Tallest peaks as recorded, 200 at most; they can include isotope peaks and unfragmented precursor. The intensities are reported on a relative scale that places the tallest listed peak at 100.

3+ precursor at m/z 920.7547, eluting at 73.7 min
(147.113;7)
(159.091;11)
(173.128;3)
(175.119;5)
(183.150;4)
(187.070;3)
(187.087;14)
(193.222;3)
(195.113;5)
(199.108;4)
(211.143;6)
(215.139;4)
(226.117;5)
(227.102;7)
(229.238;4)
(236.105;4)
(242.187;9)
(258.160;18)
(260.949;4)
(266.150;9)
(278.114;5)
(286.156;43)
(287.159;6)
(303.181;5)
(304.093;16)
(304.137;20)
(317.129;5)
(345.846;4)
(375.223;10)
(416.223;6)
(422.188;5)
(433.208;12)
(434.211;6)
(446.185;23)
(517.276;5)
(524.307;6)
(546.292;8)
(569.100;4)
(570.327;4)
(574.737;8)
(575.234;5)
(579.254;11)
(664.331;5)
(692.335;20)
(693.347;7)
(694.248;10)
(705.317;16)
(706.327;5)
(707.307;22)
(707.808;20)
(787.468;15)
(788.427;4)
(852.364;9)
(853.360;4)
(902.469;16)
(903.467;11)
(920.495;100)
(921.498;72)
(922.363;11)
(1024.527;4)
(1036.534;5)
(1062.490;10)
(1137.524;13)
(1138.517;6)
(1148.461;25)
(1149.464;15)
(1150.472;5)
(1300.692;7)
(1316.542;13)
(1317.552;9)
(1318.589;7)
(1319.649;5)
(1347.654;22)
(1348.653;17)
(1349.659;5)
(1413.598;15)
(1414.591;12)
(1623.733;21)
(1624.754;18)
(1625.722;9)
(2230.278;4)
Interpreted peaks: b2 at 286.16; y9 at 1148.46; b3 at 446.19; y12 2+ at 707.31; b12 at 1347.65; y14 at 1623.73; y12 2+ isotope at 707.81; a2 at 258.16; b12 isotope at 1348.65; y5 at 705.32; y9 isotope at 1149.46; y12 at 1413.60; y11 at 1316.54; b10 at 1137.52; y12 isotope at 1414.59; y7 at 922.36; internal-PESGAH at 579.25; imm. W at 159.09; internal-PPA at 266.15; y11 isotope at 1317.55; y9 2+ at 574.74; internal-PE at 227.10; b2 isotope at 287.16; internal-IP at 211.14; y3 at 422.19; y9 2nd isotope at 1150.47; a12 at 1319.65; y9 2+ isotope at 575.23; b12 2nd isotope at 1349.66; y1 at 175.12; internal-PP at 195.11; internal-PE-CO at 199.11; internal-IP-CO at 183.15; internal-EG at 187.07
ID: VWC[Carbamidomethyl]PESGAHIPLPPAPEGC[Carbamidomethyl]PWSC[Carbamidomethyl]R - 0.90
Formula: C122H178N34O34S3
Matched intensity: 44%
Bond coverage: 10 of 23
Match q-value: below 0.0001
Protein: Cadherin EGF LAG seven-pass G-type receptor 2 (CELSR2, G3MXZ5)
Species: Bos taurus
Residues whose order the peaks leave open: V1-W2, P4-I10, P11-L12, P14-A15, P16-E17, G18-C19, P20-W21, S22-C23

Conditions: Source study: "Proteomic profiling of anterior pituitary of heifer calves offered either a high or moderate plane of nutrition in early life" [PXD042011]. Derived from Bos taurus. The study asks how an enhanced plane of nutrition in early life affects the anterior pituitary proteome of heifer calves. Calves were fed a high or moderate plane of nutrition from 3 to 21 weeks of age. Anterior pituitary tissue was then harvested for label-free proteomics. Sample conditions: material: anterior pituitary; time: 21 weeks of age. Digestion was done with trypsin. Fragment spectra were generated by HCD and measured on Q Exactive HF.